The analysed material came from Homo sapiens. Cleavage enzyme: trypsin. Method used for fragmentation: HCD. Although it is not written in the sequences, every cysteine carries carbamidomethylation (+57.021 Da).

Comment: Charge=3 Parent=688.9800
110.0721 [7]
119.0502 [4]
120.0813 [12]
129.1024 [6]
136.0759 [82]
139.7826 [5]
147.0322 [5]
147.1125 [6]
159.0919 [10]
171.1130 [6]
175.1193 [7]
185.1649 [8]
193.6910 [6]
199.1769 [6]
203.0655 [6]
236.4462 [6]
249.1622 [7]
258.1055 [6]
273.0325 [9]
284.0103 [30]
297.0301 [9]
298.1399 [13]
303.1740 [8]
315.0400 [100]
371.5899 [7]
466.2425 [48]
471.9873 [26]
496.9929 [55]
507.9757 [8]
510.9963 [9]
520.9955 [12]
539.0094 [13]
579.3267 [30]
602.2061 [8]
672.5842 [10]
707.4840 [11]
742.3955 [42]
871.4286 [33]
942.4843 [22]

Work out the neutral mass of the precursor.
First m/z − 1.00728, then × 3: 2063.918 Da.

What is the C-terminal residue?
Arginine [R].

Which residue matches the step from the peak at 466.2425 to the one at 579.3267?
The match is leucine or isoleucine (L/I): gap 113.0842, residue mass 113.0841.

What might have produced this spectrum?
VAEVWMDEYAEYIYQR (confidence 90%)

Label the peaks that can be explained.
136.0759 is imm(Y) | 159.0919 is imm(W) | 171.1130 is b2 | 175.1193 is y1 | 303.1740 is y2 | 466.2425 is y3 | 579.3267 is y4 | 742.3955 is y5 | 871.4286 is y6 | 942.4843 is y7